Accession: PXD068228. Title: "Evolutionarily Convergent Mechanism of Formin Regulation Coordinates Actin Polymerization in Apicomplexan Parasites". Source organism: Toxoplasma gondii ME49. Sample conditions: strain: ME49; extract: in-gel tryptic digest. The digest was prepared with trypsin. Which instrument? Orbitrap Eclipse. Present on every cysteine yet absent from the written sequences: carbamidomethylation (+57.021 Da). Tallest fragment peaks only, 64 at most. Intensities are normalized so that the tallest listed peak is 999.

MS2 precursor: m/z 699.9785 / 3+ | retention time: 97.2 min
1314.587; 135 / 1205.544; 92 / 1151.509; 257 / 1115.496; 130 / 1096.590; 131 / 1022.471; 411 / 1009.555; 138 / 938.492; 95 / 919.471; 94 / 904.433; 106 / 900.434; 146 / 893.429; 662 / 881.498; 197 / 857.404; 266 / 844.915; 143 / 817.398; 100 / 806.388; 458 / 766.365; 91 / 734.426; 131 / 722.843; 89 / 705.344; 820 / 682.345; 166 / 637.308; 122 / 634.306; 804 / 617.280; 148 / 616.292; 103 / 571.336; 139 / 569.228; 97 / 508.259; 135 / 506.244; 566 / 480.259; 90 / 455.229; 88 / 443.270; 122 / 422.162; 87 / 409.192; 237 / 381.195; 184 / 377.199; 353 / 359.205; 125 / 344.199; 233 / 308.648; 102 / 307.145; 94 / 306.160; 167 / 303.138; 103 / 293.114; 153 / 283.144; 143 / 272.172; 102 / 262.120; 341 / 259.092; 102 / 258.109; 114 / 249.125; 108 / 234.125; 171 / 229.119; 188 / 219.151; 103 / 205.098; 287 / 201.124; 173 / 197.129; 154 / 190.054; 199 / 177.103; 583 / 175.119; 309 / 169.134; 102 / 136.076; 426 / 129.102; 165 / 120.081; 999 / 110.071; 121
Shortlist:
* GFGFVEFYEESTAQEAMR [secure]
Modified residues: none | Formula: C94H132N22O31S | Error: -0.6 ppm | Intensity explained: 71% | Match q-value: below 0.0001 | Species: Toxoplasma gondii | Measured neutral mass: 2096.914 Da | Stretches of unproven order: G1-F2
Ion assignments: imm(F) 120.081 | imm(Y) 136.076 | y1 175.119 | a2 177.103 | VE-28 internal 201.124 | b2 205.098 | VE internal 229.119 | a3 234.125 | QE internal 258.109 | EE internal 259.092 | b3 262.120 | YE internal 293.114 | y2 306.160 | y5-18^2+ 308.648 | y3 377.199 | a4 381.195 | b4 409.192 | YEE internal 422.162 | y4 506.244 | b5 508.259 | EFYE internal 569.228 | y5-18 616.292 | y5-17 617.280 | y5 634.306 | b6 637.308 | y6 705.344 | b7-18 766.365 | y7 806.388 | y8 893.429 | y9 1022.471 | y10 1151.509 | b10 1205.544 | y11 1314.587